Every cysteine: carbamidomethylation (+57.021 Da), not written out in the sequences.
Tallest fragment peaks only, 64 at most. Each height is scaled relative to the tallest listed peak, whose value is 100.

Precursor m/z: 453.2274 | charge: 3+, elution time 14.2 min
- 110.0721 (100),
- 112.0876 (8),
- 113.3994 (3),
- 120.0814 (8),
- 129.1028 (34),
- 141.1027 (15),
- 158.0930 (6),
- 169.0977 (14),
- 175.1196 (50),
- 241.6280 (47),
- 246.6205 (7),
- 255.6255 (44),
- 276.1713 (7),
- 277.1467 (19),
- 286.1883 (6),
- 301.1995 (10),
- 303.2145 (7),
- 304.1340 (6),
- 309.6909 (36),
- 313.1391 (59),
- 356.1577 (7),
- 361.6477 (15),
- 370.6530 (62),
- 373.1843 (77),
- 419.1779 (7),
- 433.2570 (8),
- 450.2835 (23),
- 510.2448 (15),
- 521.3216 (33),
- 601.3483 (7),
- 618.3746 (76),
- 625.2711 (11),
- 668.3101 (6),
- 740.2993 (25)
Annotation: 110.0721 immonium H | 112.0876 immonium R-17 | 120.0814 immonium F | 141.1027 PA-28 internal | 158.0930 y1-17 | 169.0977 PA internal | 175.1196 y1 | 246.6205 b4-18(2+) | 255.6255 b4(2+) | 276.1713 FK internal | 286.1883 y2-17 | 303.2145 y2 | 304.1340 b5-18(2+) | 309.6909 y5(2+) | 313.1391 b5(2+) | 356.1577 b3-17 | 361.6477 b6-18(2+) | 370.6530 b6(2+) | 373.1843 b3 | 419.1779 b7(2+) | 433.2570 y3-17 | 450.2835 y3 | 510.2448 b4 | 521.3216 y4 | 601.3483 y5-17 | 618.3746 y5 | 625.2711 b5 | 740.2993 b6
Top hit: RTDHDDPAFKR 0.99
Mods: none
Calculated monoisotopic mass: 1356.6535 Da
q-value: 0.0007
Protein: Cartilage intermediate layer protein 2 (CILP2, Q8IUL8)
Location: 846-856
Neutral mass: 1356.660 Da

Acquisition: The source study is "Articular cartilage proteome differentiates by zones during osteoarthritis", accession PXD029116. The sample was taken from Homo sapiens. The sample: material: articular cartilage; extract: superficial zone. Protease: trypsin. MS instrument: Q Exactive.